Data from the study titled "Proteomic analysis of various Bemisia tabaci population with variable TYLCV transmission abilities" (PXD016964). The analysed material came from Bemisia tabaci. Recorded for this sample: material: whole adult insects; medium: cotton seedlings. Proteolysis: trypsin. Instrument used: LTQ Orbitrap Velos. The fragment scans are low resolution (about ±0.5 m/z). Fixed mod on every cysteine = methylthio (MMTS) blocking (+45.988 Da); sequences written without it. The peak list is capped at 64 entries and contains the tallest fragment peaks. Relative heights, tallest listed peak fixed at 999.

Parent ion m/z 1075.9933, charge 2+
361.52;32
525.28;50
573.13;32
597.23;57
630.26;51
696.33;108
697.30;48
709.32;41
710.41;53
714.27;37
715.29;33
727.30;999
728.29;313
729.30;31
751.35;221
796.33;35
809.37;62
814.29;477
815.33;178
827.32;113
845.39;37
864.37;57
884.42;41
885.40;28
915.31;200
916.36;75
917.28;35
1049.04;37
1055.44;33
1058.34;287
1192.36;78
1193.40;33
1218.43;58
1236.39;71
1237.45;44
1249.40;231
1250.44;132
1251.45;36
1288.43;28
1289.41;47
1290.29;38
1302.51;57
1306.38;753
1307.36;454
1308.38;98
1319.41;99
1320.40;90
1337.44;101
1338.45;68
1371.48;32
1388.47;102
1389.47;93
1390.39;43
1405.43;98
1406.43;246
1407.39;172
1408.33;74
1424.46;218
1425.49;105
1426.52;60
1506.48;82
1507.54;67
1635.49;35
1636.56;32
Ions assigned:
* 573.13 = y5
* 630.26 = y6
* 727.30 = y7
* 814.29 = y8
* 915.31 = y9
* 1192.36 = y11
* 1249.40 = y12
* 1306.38 = y13
* 1405.43 = y14
* 1506.48 = y15
* 1635.49 = y16
* 845.39 = b8
* 1236.39 = b12
* 1337.44 = b13
* 1424.46 = b14
* 1288.43 = y13-H2O
* 1289.41 = y13-NH3
* 1388.47 = y14-NH3
* 827.32 = b8-H2O
* 1055.44 = b11-H2O
* 1218.43 = b12-H2O
* 1319.41 = b13-H2O
* 1406.43 = b14-H2O
* 728.29 = y7 13C
* 815.33 = y8 13C
* 916.36 = y9 13C
* 1193.40 = y11 13C
* 1237.45 = b12 13C
* 1250.44 = y12 13C
* 1290.29 = y13-NH3 13C
* 1307.36 = y13 13C
* 1338.45 = b13 13C
* 1389.47 = y14-NH3 13C
* 1407.39 = b14-H2O 13C
* 1425.49 = b14 13C
* 1507.54 = y15 13C
* 1636.56 = y16 13C
Peptide candidates:
- LSVSEETVGGNYTSPGPDADR (0.99)
Chemical formula: C89H139N25O37 | Calculated mass: 2149.9764 Da | Share of listed intensity explained: 77% | Backbone bonds with an ion: 11 of 20 | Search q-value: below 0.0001 | From protein: Ras GTPase-activating protein-binding protein 2 (BEMITA_LOCUS6623, A0A9P0AAT7) | Position in protein: 404-424 | Organism: Bemisia tabaci | Neutral mass: 2149.972 Da | Residues whose order the peaks leave open: L1-E5, N11-Y12, P17-R21